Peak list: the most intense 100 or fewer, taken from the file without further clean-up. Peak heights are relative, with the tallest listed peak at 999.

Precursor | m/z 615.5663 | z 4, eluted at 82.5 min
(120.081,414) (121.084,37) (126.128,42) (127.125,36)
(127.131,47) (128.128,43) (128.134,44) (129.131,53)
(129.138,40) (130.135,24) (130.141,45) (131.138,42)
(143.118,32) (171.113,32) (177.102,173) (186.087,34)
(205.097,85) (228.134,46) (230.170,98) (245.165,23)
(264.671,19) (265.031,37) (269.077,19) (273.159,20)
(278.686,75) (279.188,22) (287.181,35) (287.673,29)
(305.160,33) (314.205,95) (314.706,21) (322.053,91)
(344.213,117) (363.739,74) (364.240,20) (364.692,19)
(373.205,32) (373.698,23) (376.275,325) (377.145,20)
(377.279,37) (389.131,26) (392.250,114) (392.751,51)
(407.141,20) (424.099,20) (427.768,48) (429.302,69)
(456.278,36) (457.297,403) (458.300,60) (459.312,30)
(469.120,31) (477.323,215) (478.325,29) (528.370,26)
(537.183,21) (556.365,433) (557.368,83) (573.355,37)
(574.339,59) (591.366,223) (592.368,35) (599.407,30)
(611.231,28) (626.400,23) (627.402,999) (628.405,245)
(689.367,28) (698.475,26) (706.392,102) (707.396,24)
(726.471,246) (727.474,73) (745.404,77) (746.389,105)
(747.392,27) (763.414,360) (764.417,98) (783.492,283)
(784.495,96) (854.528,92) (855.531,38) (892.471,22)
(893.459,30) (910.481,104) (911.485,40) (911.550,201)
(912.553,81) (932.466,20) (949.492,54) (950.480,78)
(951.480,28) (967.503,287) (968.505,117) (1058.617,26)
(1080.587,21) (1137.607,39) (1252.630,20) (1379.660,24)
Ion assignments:
  376.275 y1+
  477.323 y2+
  591.366 y3+
  706.392 y4+
  763.414 y5+
  910.481 y6+
  967.503 y7+
  1080.587 y8+
  1137.607 y9+
  1252.630 y10+
  344.213 b1+
  457.297 b2+
  556.365 b3+
  627.402 b4+
  726.471 b5+
  783.492 b6+
  854.528 b7+
  911.550 b8+
  1058.617 b9+
  1379.660 b12+
  459.312 y2-H2O+
  573.355 y3-H2O+
  574.339 y3-NH3+
  287.181 y3-H2O++
  287.673 y3-NH3++
  689.367 y4-NH3+
  745.404 y5-H2O+
  746.389 y5-NH3+
  373.205 y5-H2O++
  373.698 y5-NH3++
  892.471 y6-H2O+
  893.459 y6-NH3+
  949.492 y7-H2O+
  950.480 y7-NH3+
  429.302 a2+
  528.370 a3+
  599.407 a4+
  698.475 a5+
  143.118 int(VA-CO)
  171.113 int(VA)
  177.102 int(GF-CO)
  186.087 int(GAG)
  205.097 int(GF)
  228.134 int(AVG)
  265.031 int(C(+45.99)D)
  322.053 int(C(+45.99)DG)
  377.145 int(GFGD)
  469.120 int(GFC(+45.99)D)
  120.081 imm(F)
  230.170 whole tag
  126.128 reporter
  127.125 reporter
  127.131 reporter
  128.128 reporter
  128.134 reporter
  129.131 reporter
  129.138 reporter
  130.135 reporter
  130.141 reporter
  131.138 reporter
  121.084 imm(F) isotope
  377.279 y1+ isotope
  458.300 b2+ isotope
  478.325 y2+ isotope
  557.368 b3+ isotope
  592.368 y3+ isotope
  628.405 b4+ isotope
  707.396 y4+ isotope
  727.474 b5+ isotope
  747.392 y5-NH3+ isotope
  764.417 y5+ isotope
  784.495 b6+ isotope
  855.531 b7+ isotope
  911.485 y6+ isotope
  912.553 b8+ isotope
  951.480 y7-NH3+ isotope
  968.505 y7+ isotope
Leading candidate: (+229.16)-NIVAVGAGFC(+45.99)DGLGFGDNTK(+229.16)
Confidence: confident
Competing matches: none found
Elemental formula: C102[13C]8H173N25[15N]2O32S2
Monoisotopic mass: 2458.2390 Da
Matched intensity: 90%
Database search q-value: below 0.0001
Protein match: Glycerol-3-phosphate dehydrogenase [NAD(+)], cytoplasmic (Gpd1, P13707)
Residues: 205-224
Stretches of unproven order: none

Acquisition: The sample originates from Mus musculus. Conditions of this sample: strain: C57BL/6J; material: quadriceps muscle; extract: TiO2 phosphopeptide enrichment (acetyl-lysine flow-through); sex: female; mixed groups: young, aged, aged + Corylin, pooled reference. Protease for the digest: trypsin. MS instrument: Orbitrap Fusion Lumos.